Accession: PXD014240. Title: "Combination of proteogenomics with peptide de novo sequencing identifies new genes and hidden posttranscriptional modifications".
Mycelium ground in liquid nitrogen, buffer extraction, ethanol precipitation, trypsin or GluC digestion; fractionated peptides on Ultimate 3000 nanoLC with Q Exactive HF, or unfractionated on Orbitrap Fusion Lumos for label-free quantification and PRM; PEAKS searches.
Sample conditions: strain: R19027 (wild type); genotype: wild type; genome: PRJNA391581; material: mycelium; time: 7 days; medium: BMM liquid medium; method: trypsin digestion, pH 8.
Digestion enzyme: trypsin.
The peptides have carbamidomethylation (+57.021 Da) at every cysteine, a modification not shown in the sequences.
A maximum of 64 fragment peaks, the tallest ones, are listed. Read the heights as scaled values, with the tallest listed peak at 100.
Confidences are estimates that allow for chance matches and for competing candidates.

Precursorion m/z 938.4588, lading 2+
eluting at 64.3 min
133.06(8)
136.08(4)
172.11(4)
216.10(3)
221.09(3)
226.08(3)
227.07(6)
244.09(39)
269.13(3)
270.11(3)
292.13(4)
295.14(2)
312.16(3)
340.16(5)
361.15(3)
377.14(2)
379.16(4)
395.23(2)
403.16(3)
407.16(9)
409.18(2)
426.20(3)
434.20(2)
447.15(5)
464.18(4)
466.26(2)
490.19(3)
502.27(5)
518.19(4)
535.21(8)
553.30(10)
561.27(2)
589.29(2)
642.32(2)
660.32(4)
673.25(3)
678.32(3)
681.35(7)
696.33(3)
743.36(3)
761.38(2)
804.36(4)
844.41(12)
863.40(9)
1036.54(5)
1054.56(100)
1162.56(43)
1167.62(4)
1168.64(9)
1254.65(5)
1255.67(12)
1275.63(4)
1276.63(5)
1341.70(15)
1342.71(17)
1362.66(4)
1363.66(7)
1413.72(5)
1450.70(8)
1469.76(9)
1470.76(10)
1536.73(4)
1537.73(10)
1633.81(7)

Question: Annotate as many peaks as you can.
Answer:
| m/z | ion |
|---|---|
| 395.23 | y3 |
| 466.26 | y4 |
| 553.30 | y5 |
| 681.35 | y6 |
| 844.41 | y7 |
| 1054.56 | y9 |
| 1167.62 | y10 |
| 1254.65 | y11 |
| 1341.70 | y12 |
| 1469.76 | y14 |
| 244.09 | b2 |
| 407.16 | b3 |
| 464.18 | b4 |
| 535.21 | b5 |
| 1036.54 | y9-H2O |
| 226.08 | b2-H2O |
| 227.07 | b2-NH3 |
| 447.15 | b4-NH3 |
| 518.19 | b5-NH3 |
| 804.36 | b8-H2O |
| 216.10 | a2 |
| 379.16 | a3 |
| 221.09 | internal-YG |
| 292.13 | internal-QY |
| 502.27 | internal-PIYQ |
| 136.08 | imm(Y) |
| 1342.71 | y12 iso1 |
| 1470.76 | y14 iso1 |

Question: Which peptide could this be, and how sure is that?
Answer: DQYGASSIPIYQSATFK (very strong, 99%)

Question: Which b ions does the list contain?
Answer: b2, b3, b4 and b5.

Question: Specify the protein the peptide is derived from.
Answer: Cystathionine beta-lyase (SMACR_01824, A0A8S9A3J4), residues 57 to 73.

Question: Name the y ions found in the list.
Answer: y3, y4, y5, y6, y7, y9, y10, y11, y12 and y14.

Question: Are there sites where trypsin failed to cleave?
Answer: None present.